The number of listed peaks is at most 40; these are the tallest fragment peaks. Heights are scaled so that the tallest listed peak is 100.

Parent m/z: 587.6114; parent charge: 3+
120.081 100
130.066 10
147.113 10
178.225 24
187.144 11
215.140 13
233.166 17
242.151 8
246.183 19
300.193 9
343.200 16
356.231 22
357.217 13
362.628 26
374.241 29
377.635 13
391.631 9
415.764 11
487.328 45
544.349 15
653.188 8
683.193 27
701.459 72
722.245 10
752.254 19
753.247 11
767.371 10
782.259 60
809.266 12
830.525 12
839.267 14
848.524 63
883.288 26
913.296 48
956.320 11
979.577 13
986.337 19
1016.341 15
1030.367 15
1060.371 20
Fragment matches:
imm F: 120.081
y6: 701.459
y7: 848.524
b7: 782.259
b8: 913.296
y4: 487.328
y3: 374.241
b6: 683.193
y3-H2O: 356.231
b9: 1060.371
y2: 246.183
internal TIQ: 343.200
internal LT: 215.140
y3-NH3: 357.217
y8: 979.577
y7-H2O: 830.525
internal LT-CO: 187.144
y7-H2O²⁺: 415.764
y1: 147.113
internal IQ: 242.151
Peptide: SPTSQEVMFLTIQVK with an iron(III) ion in place of three protons (+52.911 Da) (unlocalised)
P(correct): 90%
Runners-up: n/a
Protein match: Alpha-2-macroglobulin (A2M, Q7SIH1)

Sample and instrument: The material is from Mus musculus. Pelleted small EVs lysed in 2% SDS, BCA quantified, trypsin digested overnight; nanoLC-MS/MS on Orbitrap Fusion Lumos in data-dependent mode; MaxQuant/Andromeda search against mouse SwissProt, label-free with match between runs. Digestion protease: trypsin. These are HCD spectra acquired on Orbitrap Fusion Lumos.